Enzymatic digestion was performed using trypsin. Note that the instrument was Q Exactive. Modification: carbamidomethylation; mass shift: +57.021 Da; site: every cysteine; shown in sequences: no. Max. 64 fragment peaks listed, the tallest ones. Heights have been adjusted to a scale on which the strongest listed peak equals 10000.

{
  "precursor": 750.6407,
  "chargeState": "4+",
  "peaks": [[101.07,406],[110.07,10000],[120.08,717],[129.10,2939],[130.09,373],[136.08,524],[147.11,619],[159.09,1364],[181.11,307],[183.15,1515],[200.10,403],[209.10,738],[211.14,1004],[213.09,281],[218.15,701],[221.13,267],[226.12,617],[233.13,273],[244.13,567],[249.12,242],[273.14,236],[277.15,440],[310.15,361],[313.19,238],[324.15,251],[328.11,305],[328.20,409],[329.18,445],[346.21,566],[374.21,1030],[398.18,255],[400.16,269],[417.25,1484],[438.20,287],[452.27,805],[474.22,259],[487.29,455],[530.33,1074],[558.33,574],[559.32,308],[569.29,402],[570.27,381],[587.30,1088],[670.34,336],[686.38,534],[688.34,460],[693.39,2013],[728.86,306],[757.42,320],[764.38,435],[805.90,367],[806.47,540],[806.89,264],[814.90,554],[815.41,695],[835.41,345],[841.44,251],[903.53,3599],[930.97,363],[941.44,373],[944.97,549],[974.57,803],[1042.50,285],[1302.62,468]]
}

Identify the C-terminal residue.
Lysine [K].

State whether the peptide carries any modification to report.
Yes. On the peptide: acetylation on the N-terminus.

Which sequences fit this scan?
* (+42.01)-STDKITFLANWHATPYHAPLYLAQAK (prob. 99%)

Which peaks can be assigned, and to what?
m/z 101.07: immonium Q
m/z 110.07: immonium H
m/z 120.08: immonium F
m/z 129.10: y1-H2O
m/z 130.09: y1-NH3
m/z 136.08: immonium Y
m/z 147.11: y1
m/z 159.09: immonium W
m/z 181.11: int(HA-CO)
m/z 183.15: int(PL-CO)
m/z 200.10: int(AQ)
m/z 209.10: int(HA)
m/z 211.14: int(PL)
m/z 213.09: b2-H2O
m/z 218.15: y2
m/z 221.13: int(TF-CO)
m/z 244.13: int(DK)
m/z 249.12: int(TF)
m/z 277.15: int(LY)
m/z 310.15: int(HAT)
m/z 313.19: int(LAQ)
m/z 324.15: int(WH)
m/z 328.11: b3-H2O
m/z 328.20: y3-H2O
m/z 329.18: y3-NH3
m/z 346.21: y3
m/z 374.21: int(PLY)
m/z 398.18: int(PYH)
m/z 417.25: y4
m/z 452.27: y8++
m/z 474.22: b4
m/z 487.29: int(PLYL)
m/z 530.33: y5
m/z 558.33: int(PLYLA)
m/z 569.29: b5-H2O
m/z 570.27: b5-NH3
m/z 587.30: b5
m/z 670.34: b6-H2O
m/z 686.38: y12++
m/z 688.34: b6
m/z 693.39: y6
m/z 728.86: b12++
m/z 764.38: b13++
m/z 805.90: b14-H2O++
m/z 806.47: y7
m/z 814.90: b14++
m/z 815.41: b14++ iso1
m/z 835.41: b7
m/z 903.53: y8
m/z 944.97: b16++
m/z 974.57: y9
m/z 1302.62: b11-NH3

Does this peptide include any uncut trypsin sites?
The sequence shows 1: after K4.

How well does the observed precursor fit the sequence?
The m/z calculates to 750.6408, so the error is -0.1 ppm.